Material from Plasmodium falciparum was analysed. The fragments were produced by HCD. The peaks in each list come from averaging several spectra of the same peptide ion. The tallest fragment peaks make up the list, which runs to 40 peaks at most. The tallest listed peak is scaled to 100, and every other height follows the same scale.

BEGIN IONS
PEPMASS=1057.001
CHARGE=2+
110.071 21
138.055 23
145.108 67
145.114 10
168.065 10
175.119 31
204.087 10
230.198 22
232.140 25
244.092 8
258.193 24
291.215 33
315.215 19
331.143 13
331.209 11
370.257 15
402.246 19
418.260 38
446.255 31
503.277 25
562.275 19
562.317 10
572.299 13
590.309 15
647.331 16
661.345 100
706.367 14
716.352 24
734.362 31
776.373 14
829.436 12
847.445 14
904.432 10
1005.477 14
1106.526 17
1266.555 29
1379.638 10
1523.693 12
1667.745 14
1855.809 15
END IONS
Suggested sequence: (itraq4)-IGMGSGSIC(cam)TTQDVC(cam)AVGR
Posterior probability: 99%
Mods: an iTRAQ 4-plex tag on the N-terminus, carbamidomethylation on C9 and carbamidomethylation on C15
Calculated monoisotopic mass: 2111.9884 Da
Intensity explained: 86%
Ions assigned:
  145.108 tag ion
  175.119 y1+
  230.198 a1+
  232.140 y2+
  244.092 internal-QD
  258.193 b1+
  315.215 b2+
  331.143 internal-VC(cam)A
  331.209 y3+
  402.246 y4+
  418.260 a3+
  446.255 b3+
  503.277 b4+
  562.275 y5+
  562.317 a5+
  572.299 b5-H2O+
  590.309 b5+
  647.331 b6+
  661.345 y6+
  706.367 a7+
  716.352 b7-H2O+
  734.362 b7+
  776.373 y7+
  829.436 b8-H2O+
  847.445 b8+
  904.432 y8+
  1005.477 y9+
  1106.526 y10+
  1266.555 y11+
  1379.638 y12+
  1523.693 y14+
  1667.745 y16+
  1855.809 y18+